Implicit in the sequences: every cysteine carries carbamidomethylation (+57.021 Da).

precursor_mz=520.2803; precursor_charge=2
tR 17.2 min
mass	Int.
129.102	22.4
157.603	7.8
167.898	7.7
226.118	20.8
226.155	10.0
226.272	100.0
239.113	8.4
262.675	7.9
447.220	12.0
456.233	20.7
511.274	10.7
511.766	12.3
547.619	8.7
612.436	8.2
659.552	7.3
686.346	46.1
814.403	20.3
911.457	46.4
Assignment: KPGAPAAGGADK
Confidence in the match: 90%
Next best: -
Modifications: none
Error: +0.2 ppm
Share of listed intensity explained: 59%
Bonds covered: 4 of 11
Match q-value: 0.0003
Protein match: glutamate--tRNA ligase (CHLRE_11g467547v5, A8JF35)
Organism: Chlamydomonas reinhardtii
Annotation: y5 447.220 | y8 686.346 | y10 814.403 | y11 911.457 | y11^2 456.233 | b2 226.155 | y1-H2O 129.102 | parent-H2O^2 511.274 | parent-NH3^2 511.766 | internal PGA 226.118

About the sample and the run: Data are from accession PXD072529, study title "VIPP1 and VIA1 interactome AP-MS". Species in the dataset: Synechocystis sp. PCC 6803 and Chlamydomonas reinhardtii. Experimental condition: extract: co-immunoprecipitation eluate, in-gel trypsin digest. The sample was digested using trypsin. Precursors were fragmented using HCD.